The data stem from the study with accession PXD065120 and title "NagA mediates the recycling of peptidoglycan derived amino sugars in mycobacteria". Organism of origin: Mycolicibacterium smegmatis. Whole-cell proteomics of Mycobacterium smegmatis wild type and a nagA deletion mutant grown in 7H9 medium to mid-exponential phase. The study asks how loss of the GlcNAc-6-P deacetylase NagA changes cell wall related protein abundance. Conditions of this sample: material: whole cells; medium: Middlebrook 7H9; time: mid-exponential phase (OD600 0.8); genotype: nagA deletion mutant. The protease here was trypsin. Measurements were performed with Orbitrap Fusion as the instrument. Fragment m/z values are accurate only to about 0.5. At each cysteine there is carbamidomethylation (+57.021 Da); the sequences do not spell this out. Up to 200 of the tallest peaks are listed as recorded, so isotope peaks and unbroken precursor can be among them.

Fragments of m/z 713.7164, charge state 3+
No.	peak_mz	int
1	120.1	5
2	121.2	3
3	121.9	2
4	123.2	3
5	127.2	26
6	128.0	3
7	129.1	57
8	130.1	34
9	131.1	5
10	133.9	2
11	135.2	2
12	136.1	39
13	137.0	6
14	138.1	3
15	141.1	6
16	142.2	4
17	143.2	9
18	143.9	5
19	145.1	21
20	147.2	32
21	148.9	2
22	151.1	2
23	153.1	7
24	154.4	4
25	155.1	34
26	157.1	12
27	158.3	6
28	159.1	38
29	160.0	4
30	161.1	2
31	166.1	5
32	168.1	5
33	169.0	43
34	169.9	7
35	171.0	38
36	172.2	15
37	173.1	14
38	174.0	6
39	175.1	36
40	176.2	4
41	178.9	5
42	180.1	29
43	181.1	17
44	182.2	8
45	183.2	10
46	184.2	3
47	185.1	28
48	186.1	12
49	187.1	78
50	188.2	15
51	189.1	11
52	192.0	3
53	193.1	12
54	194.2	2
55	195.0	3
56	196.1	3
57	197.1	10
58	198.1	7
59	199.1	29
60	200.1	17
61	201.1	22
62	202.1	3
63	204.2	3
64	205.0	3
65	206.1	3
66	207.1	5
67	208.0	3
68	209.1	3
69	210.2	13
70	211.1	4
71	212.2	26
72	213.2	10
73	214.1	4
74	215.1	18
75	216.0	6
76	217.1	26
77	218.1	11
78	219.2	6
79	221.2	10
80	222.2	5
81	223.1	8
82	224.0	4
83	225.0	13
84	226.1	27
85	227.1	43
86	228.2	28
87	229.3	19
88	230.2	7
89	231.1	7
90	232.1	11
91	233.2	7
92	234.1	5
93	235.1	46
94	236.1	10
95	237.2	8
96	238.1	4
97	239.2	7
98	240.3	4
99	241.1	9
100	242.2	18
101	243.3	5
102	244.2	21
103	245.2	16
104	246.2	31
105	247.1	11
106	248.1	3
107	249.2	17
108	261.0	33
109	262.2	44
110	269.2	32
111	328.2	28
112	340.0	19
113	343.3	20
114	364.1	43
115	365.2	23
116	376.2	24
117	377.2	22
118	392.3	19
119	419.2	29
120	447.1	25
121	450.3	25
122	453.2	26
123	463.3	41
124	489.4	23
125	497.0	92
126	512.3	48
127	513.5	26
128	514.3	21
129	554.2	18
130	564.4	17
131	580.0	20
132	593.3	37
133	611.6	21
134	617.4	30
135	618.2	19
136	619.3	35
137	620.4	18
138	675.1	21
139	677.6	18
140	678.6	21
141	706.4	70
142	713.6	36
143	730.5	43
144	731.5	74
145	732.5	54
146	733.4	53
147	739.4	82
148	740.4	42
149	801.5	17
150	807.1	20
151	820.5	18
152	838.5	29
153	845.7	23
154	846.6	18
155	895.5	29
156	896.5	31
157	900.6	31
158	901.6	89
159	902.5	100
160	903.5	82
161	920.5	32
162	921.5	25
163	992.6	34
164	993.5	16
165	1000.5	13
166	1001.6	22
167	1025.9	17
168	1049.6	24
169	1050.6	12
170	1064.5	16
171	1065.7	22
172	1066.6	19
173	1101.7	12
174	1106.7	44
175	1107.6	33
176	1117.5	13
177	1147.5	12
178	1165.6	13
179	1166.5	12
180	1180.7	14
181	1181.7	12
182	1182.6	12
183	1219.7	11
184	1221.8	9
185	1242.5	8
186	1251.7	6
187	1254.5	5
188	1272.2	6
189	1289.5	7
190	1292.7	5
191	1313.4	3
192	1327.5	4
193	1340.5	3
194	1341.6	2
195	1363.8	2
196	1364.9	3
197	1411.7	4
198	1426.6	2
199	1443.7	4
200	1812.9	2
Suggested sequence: TIPHEVGWIGGPGVGAVHLDK [0.99]
Modifications: none | Molecular formula: C98H151N27O27 | Theoretical neutral mass: 2138.1273 Da | Precursor error: +0.0 ppm | Bond coverage: 12 of 20 | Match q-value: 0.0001 | From protein: Glycine cleavage T protein (Aminomethyl transferase) (MSMEI_5642, I7G8V2) | Neutral mass: 2138.127 Da
Explained peaks: 902.5 b8-18, 497.0 y10^2, 739.4 y7, 187.1 a2, 129.1 y1-18, 512.3 y4, 262.2 y2, 1106.7 y12, 740.4 y7 isotope, 159.1 imm W, 992.6 y10, 1107.6 y12 isotope, 147.2 y1, 920.5 b8, 895.5 y9, 838.5 y8, 1049.6 y11, 244.2 y2-18, 820.5 y8-18, 677.6 b6, 215.1 b2, 554.2 y12^2, 993.5 y10 isotope, 1050.6 y11 isotope, 1147.5 b11, 1219.7 y13